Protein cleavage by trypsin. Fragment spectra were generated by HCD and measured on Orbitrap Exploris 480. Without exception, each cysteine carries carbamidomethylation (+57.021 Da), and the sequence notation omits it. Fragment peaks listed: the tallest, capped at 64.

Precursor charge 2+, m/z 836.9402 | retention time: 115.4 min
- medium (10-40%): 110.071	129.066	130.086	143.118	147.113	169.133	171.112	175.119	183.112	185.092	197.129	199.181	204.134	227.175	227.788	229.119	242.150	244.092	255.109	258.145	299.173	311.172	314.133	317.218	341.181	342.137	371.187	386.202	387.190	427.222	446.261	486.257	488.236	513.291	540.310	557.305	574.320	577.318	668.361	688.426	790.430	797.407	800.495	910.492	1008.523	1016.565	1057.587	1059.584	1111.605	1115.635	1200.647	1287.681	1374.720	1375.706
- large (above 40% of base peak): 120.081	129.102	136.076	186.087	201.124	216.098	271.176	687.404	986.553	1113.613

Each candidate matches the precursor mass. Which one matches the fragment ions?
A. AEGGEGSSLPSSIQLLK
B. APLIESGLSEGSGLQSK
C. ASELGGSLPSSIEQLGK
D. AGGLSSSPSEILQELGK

D, sequence AGGLSSSPSEILQELGK. Number of matched b and y ions: 1 for A, 2 for B, 5 for C and 16 for D.

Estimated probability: 0.99
Assigned peaks: {"147.113": "y(1)", "204.134": "y(2)", "317.218": "y(3)", "446.261": "y(4)", "574.320": "y(5)", "687.404": "y(6)", "800.495": "y(7)", "1016.565": "y(9)", "1113.613": "y(10)", "1200.647": "y(11)", "1287.681": "y(12)", "1374.720": "y(13)", "129.066": "b(2)", "186.087": "b(3)", "299.173": "b(4)", "386.202": "b(5)", "129.102": "y(1)-H2O", "130.086": "y(1)-NH3", "271.176": "a(4)", "258.145": "int GLS", "314.133": "int PSE", "427.222": "int PSEI", "668.361": "int PSEILQ"}